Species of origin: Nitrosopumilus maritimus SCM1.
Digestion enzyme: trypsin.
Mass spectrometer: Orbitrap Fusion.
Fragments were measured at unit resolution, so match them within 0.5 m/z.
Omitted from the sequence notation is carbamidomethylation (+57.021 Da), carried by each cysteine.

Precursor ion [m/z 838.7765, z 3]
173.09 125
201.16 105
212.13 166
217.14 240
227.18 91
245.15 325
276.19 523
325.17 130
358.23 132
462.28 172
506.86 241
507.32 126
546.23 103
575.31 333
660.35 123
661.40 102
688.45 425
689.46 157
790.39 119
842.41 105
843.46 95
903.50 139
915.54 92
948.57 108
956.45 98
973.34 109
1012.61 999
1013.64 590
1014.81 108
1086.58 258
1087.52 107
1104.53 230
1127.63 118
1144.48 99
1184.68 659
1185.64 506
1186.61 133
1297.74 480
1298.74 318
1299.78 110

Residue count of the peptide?
Residue count: 23.

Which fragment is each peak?
276.19 is y_2; 462.28 is y_4; 575.31 is y_5; 688.45 is y_6; 915.54 is y_8; 1012.61 is y_9; 506.86 is y_9++; 1127.63 is y_10; 1184.68 is y_11; 1297.74 is y_12; 245.15 is b_2; 358.23 is b_3; 546.23 is b_5; 790.39 is b_7; 903.50 is b_8; 1104.53 is b_10; 227.18 is b_2-H2O; 1086.58 is b_10-H2O; 217.14 is a_2; 689.46 is y_6 isotope; 1013.64 is y_9 isotope; 1185.64 is y_11 isotope; 1298.74 is y_12 isotope

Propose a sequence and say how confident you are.
MLISTDELNSILGDPNLILADTR 99%

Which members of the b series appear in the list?
b2, b3, b5, b7, b8 and b10.

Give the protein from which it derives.
Rhodanese domain protein (Nmar_1697, A9A2R6), residues 1 to 23.